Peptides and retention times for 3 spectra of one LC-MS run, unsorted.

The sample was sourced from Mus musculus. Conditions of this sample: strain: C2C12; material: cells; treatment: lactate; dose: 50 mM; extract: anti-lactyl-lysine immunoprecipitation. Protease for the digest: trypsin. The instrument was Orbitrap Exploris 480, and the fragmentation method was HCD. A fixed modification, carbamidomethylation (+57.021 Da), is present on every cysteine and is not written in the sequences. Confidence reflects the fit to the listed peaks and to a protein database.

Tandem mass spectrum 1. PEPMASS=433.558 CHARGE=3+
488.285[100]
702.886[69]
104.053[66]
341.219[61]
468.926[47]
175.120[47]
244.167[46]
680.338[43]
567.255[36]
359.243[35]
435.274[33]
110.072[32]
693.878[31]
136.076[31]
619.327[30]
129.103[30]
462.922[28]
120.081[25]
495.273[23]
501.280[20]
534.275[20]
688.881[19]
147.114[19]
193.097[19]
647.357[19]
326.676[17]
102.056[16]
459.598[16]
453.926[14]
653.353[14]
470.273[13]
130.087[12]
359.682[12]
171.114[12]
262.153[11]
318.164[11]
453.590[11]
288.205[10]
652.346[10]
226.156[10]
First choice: SVHENLMEAIR
How sure: 99%
Annotation: 175.120: y1 | 288.205: y2 | 359.243: y3 | 488.285: y4 | 619.327: y5 | 567.255: b5 | 680.338: b6 | 470.273: y4-H2O | 652.346: a6 | 102.056: E immonium | 104.053: M immonium | 110.072: H immonium
Eluted at 17.4 min

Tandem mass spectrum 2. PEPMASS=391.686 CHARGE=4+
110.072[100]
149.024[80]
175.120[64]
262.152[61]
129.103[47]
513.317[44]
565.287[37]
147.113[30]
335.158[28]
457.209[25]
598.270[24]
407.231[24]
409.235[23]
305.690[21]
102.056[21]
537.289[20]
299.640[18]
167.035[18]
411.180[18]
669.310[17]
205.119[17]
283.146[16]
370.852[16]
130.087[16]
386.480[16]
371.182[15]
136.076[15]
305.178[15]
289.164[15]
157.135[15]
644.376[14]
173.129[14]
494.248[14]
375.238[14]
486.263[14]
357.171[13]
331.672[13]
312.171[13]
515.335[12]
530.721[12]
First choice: HMLGHHAEM(+15.99)EISR
How sure: 95%
Annotation: 175.120: y1 | 262.152: y2 | 375.238: y3 | 357.171: b6²⁺ | 457.209: b8²⁺ | 530.721: b9²⁺ | 486.263: y4-H2O | 102.056: E immonium | 110.072: H immonium
Eluted at 9.6 min

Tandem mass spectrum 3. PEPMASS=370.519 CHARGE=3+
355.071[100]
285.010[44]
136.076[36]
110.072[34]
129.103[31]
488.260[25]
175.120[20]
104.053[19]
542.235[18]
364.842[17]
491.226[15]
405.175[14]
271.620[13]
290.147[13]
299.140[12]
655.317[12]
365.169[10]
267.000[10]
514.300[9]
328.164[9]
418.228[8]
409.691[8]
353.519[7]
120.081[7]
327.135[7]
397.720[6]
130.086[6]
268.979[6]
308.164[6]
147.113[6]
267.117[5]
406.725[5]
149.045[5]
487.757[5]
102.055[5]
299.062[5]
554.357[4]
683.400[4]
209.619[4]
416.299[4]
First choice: KYYLHDDR
How sure: 99%
Annotation: 175.120: y1 | 290.147: y2 | 405.175: y3 | 542.235: y4 | 271.620: y4²⁺ | 655.317: y5 | 328.164: y5²⁺ | 409.691: y6²⁺ | 491.226: y7²⁺ | 364.842: precursor-NH3³⁺ | 110.072: H immonium | 136.076: Y immonium
Eluted at 9.7 min